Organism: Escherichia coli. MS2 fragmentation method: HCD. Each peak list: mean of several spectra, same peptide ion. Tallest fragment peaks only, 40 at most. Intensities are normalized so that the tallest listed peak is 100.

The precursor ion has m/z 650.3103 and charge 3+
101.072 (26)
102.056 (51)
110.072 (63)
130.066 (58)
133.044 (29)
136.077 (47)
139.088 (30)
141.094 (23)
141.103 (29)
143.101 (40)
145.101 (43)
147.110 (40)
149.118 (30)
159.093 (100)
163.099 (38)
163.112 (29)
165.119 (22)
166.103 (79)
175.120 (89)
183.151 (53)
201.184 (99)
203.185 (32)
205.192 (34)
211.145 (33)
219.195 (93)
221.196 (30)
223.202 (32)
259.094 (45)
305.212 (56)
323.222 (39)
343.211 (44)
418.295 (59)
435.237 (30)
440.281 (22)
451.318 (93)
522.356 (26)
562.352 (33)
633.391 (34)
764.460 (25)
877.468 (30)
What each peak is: 102.06 imm E, 133.04 imm C(cam), 136.08 imm Y, 159.09 imm W, 175.12 y1, 305.21 cleaved tag, 418.30 b1, 435.24 y3, 562.35 b3, 877.47 b5
Match: [iTRAQ8plex]-ISGWEFC[Carbamidomethyl]DNTPYR
Probability: 90%
Not ruled out: none in contention
PTMs: an iTRAQ 8-plex tag on the N-terminus and carbamidomethylation on C7
Chemical formula: C80[13C]7H125N22[15N]O26S